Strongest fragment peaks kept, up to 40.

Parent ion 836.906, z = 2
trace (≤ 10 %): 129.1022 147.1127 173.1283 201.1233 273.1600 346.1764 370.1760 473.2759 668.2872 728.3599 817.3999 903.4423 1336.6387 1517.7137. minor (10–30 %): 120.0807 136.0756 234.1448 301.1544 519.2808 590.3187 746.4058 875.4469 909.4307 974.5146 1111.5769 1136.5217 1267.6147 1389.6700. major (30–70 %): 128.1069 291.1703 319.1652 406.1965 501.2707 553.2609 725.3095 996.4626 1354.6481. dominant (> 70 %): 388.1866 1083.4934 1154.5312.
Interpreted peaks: {"147.1127": "y1", "234.1448": "y2", "553.2609": "y5", "668.2872": "y6", "725.3095": "y7", "909.4307": "y9", "996.4626": "y10", "1083.4934": "y11", "1154.5312": "y12", "1354.6481": "y14", "1517.7137": "y15", "319.1652": "b2", "406.1965": "b3", "519.2808": "b4", "590.3187": "b5", "1267.6147": "b12", "129.1022": "y1-H2O", "1136.5217": "y12-H2O", "1336.6387": "y14-H2O", "301.1544": "b2-H2O", "388.1866": "b3-H2O", "501.2707": "b4-H2O", "128.1069": "a1", "291.1703": "a2", "173.1283": "SI-CO internal", "201.1233": "SI internal", "120.0807": "immonium F", "136.0756": "immonium Y"}
Likeliest peptide: (ac)-LYSIASSALGDFGDSK
Conf.: 0.70
Precursor neutral mass: 1671.797 Da

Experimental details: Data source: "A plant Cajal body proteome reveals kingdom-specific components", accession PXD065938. Origin (species): Nicotiana benthamiana. Conditions of this sample: material: leaf nuclear fractions and isolated Cajal bodies; extract: fluorescence-activated sorted nuclei and particles, crosslink reversed; method: label-free, Orbitrap Exploris 480, top20 HCD; pooled peak list. Digestion was done with trypsin. Multiply charged fragments may be listed at their singly charged m/z, since the data were charge-deconvoluted.